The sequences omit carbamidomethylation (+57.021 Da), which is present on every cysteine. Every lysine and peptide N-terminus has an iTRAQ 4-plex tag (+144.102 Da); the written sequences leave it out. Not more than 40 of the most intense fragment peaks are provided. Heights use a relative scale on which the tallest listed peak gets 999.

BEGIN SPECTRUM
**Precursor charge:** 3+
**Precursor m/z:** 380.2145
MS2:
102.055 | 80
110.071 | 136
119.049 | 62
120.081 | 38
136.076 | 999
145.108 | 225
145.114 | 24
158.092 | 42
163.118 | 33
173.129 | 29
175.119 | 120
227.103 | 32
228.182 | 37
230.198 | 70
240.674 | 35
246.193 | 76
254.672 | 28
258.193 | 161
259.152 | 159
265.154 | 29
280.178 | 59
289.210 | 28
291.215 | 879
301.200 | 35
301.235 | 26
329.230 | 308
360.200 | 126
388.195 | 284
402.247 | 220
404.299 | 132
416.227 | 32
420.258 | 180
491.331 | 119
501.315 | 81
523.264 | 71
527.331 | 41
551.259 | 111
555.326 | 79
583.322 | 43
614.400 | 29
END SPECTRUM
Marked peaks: 102.055: immonium E, 136.076: immonium Y, 145.108: tag ion, 259.152: b1, 291.215: y1, 360.200: a2, 388.195: b2, 404.299: y2, 491.331: y3, 523.264: a3, 551.259: b3
Sequence: NEYPSIK, high
Mods: only the fixed ones
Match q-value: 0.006
Source protein: NPC intracellular cholesterol transporter 2 (Npc2, Q9Z0J0)
Protein's organism: Mus musculus
Measured neutral mass: 1137.622 Da

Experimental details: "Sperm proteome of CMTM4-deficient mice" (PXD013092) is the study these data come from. The biological source of the sample is Mus musculus. Conditions of this sample: material: sperm; itraq mix: Cmtm4 knockout and wild type. Enzyme used for proteolysis: trypsin. The instrument used was Q Exactive.